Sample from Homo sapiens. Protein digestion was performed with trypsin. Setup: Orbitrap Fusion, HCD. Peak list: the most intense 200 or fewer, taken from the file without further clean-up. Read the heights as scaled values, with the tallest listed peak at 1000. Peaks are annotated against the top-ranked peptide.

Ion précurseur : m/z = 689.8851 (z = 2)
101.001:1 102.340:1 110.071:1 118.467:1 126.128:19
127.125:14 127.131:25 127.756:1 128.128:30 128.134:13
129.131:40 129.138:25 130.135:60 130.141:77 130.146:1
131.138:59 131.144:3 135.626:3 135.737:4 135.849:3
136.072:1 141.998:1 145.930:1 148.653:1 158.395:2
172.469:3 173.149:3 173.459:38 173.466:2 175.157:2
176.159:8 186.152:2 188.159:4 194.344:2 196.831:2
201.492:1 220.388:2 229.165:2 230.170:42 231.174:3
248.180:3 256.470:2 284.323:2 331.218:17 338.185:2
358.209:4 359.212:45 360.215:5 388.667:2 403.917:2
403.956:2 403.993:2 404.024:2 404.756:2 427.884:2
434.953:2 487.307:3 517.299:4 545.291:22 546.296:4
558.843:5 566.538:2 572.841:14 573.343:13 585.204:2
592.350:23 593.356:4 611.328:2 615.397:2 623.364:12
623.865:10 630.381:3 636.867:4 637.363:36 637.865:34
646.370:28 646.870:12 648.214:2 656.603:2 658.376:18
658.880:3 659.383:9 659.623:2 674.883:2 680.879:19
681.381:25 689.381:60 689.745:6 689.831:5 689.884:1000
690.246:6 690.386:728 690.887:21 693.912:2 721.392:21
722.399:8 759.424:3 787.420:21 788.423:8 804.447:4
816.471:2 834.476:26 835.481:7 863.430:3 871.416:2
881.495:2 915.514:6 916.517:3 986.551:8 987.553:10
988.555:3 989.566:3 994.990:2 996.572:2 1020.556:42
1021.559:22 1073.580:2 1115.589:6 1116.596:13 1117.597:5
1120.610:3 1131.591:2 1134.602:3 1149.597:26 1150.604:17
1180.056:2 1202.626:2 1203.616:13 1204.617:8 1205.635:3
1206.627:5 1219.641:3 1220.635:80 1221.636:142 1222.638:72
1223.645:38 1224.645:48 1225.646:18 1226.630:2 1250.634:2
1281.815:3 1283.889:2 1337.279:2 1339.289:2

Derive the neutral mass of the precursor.
It is 1377.756 Da, since (m/z − 1.00728) × 2 gives that value.

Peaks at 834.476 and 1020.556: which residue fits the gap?
Observed 186.080, residue mass 186.079, matched to tryptophan (W).

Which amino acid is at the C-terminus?
S (serine).

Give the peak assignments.
tag reporter 126.128
tag reporter 127.125
tag reporter 127.131
tag reporter 128.128
tag reporter 128.134
tag reporter 129.131
tag reporter 129.138
tag reporter 130.135
tag reporter 130.141
tag reporter 130.146
tag reporter 131.138
tag reporter 131.144
whole tag 230.170
whole tag isotope 231.174
a1 331.218
b1 359.212
b1 isotope 360.215
a2 517.299
b2 545.291
b2 isotope 546.296
b5++ 572.841
b5++ isotope 573.343
y3 592.350
y3 isotope 593.356
a3 630.381
b6++ 637.363
b6++ isotope 637.865
b3 658.376
b3 isotope 659.383
precursor-H2O++ 680.879
precursor-H2O++ isotope 681.381
precursor++ 689.884
precursor++ isotope 690.386
precursor++ 2nd isotope 690.887
y4 721.392
y4 isotope 722.399
a4 759.424
b4 787.420
b4 isotope 788.423
y5-H2O 816.471
y5 834.476
y5 isotope 835.481
y6 1020.556
y6 isotope 1021.559

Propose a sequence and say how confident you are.
* [TMT6plex]-EWLEK[TMT6plex]ES, probability 0.98

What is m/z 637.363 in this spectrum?
It is b6++ at m/z 637.363: the first 6 residues (EWLEKE), charge 2+.